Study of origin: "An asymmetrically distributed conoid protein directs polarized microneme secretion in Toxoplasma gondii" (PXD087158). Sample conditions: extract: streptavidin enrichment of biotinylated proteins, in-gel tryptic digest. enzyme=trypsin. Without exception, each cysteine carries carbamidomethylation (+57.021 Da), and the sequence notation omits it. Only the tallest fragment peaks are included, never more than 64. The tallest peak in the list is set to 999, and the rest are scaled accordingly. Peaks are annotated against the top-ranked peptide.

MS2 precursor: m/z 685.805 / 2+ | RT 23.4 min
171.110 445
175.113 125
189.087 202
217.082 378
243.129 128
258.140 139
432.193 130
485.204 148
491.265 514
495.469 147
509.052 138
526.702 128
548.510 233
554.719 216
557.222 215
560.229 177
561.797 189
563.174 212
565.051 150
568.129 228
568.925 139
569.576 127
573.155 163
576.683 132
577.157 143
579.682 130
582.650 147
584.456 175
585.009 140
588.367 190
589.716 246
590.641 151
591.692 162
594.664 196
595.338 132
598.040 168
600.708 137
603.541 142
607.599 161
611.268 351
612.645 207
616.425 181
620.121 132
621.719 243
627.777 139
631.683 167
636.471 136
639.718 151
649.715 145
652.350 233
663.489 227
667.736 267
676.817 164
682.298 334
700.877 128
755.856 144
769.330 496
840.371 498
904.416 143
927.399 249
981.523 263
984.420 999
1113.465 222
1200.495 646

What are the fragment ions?
682.298 -> y5 | 769.330 -> y6 | 840.371 -> y7 | 927.399 -> y8 | 984.420 -> y9 | 1113.465 -> y10 | 1200.495 -> y11

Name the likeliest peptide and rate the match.
1. AVSEGSASACFER, probability 99%

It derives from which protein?
Signal peptidase (TGME49_214090, S8EZH5), residues 1508 to 1520.

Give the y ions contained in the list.
y5, y6, y7, y8, y9, y10 and y11.

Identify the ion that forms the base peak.
m/z 984.420 is y9: the last 9 residues (GSASACFER), charge 1+.